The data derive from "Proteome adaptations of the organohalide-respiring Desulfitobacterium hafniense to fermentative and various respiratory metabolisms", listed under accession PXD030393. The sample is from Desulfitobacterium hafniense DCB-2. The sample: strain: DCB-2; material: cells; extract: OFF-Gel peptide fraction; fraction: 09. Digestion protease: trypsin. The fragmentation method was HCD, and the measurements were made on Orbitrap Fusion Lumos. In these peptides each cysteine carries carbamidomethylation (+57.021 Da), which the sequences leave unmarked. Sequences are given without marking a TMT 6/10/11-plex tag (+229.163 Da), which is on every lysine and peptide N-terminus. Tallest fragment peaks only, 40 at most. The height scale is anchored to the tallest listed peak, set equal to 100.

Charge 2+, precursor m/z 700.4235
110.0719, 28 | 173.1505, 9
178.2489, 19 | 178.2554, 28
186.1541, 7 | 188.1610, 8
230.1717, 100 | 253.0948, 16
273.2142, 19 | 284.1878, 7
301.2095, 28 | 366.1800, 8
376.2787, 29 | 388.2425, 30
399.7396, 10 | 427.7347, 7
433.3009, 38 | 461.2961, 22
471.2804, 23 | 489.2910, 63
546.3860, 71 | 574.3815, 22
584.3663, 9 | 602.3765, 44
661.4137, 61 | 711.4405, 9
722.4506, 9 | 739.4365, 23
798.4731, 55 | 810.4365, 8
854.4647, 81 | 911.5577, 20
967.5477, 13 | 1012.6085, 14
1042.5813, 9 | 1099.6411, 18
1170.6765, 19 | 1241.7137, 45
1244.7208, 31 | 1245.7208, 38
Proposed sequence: ASTIHDLGK - 0.99
Mods: only the fixed ones
Chemical formula: C56[13C]8H108N14[15N]2O18
Theoretical neutral mass: 1398.8237 Da
Intensity explained: 78%
Bonds covered: 8 of 8
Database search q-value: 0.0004
Source protein: CRISPR-associated HD domain protein (Dhaf_2186, B8FSK9)
Position in protein: 53-61
Organism: Desulfitobacterium hafniense
Stretches of unproven order: none
Ion assignments:
376.2787	y1
433.3009	y2
546.3860	y3
661.4137	y4
798.4731	y5
399.7396	y5++
911.5577	y6
1012.6085	y7
1099.6411	y8
301.2095	b1
388.2425	b2
489.2910	b3
602.3765	b4
739.4365	b5
854.4647	b6
427.7347	b6++
967.5477	b7
471.2804	b3-H2O
584.3663	b4-H2O
273.2142	a1
461.2961	a3
574.3815	a4
711.4405	a5
253.0948	internal-HD
366.1800	internal-IHD
110.0719	immonium H
230.1717	cleaved tag